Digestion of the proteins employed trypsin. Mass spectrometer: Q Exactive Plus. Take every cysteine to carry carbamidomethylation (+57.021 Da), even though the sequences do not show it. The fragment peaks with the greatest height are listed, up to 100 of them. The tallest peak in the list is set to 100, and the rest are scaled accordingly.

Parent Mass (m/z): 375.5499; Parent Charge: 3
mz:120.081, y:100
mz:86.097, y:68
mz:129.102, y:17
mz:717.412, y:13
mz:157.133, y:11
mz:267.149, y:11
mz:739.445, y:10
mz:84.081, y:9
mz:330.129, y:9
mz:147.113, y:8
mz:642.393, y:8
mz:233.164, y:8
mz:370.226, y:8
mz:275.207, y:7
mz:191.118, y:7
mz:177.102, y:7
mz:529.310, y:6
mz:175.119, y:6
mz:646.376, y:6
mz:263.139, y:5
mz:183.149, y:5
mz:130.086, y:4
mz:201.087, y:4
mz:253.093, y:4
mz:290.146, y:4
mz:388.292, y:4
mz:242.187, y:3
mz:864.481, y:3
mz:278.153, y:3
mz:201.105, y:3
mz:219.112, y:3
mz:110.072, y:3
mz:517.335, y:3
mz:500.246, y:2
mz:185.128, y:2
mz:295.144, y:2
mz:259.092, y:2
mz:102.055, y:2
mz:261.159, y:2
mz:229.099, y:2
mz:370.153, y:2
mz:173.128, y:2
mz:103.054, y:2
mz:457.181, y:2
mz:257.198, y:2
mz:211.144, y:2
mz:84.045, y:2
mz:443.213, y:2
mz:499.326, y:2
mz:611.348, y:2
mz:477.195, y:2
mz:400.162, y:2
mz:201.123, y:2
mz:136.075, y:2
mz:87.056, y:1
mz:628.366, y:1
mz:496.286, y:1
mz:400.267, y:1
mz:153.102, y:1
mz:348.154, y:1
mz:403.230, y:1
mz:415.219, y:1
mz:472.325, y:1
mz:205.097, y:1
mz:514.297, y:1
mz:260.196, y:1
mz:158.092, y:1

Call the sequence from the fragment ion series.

Since the precursor at m/z 375.5499 has charge 3+, its neutral mass is 1123.628 Da.

Take water plus a proton (19.018) as the start and read the y series from the C-terminus:
y1 147.113: +128.095 = K
y2 275.207: +128.094 = K
y3 388.292: +113.085 = L/I
y4 517.335: +129.043 = E
y5 646.376: +129.041 = E
y6 717.412: +71.036 = A
y7 864.481: +147.069 = F
Step from the last y ion to MH+: 260.15 = a mass that would fit F + L/I

Result: [260.15 Da]FAEELKK, incomplete where a mass is shown. Each L may be isoleucine.

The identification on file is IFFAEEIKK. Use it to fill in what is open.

IF accounts for the 260.15 gap (calc. 260.152).
Calculated mass 1123.628 Da; observed 1123.628 Da.

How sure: very high
What each peak is: 84.045 -> imm E-H2O; 84.081 -> imm K-NH3; 86.097 -> imm L/I; 102.055 -> imm E; 120.081 -> imm F; 129.102 -> y1-H2O; 130.086 -> y1-NH3; 147.113 -> y1; 191.118 -> int FA-CO; 201.087 -> int AE; 219.112 -> int FA; 233.164 -> a2; 242.187 -> int IK; 257.198 -> y2-H2O; 259.092 -> int EE; 261.159 -> b2; 267.149 -> int FF-CO; 275.207 -> y2; 295.144 -> int FF; 330.129 -> int AEE; 348.154 -> int FAE; 388.292 -> y3; 443.213 -> int AEEI; 477.195 -> int FAEE; 499.326 -> y4-H2O; 517.335 -> y4; 628.366 -> y5-H2O; 646.376 -> y5; 717.412 -> y6; 864.481 -> y7